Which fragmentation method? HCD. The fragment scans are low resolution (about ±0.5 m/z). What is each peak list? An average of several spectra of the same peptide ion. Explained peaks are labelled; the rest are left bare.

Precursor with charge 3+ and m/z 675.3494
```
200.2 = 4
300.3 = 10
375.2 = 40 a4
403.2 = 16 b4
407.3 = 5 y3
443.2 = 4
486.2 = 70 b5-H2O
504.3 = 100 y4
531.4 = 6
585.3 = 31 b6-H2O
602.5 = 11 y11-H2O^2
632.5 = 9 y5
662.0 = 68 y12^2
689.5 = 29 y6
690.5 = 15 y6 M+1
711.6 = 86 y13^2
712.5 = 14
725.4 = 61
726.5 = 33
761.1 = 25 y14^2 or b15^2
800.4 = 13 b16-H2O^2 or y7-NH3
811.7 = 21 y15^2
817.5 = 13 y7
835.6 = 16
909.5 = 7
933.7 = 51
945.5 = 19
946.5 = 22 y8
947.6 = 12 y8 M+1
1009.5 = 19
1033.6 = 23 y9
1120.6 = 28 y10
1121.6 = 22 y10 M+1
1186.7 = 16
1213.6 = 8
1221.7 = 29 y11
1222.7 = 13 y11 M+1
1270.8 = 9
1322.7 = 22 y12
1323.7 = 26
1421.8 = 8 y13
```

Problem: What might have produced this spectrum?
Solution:
1) Q(pyro)AGYTVVTTSSEQGKPLFK (0.99)

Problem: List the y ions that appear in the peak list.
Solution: y3, y4, y5, y6, y7, y8, y9, y10, y11, y12, y13 and y15.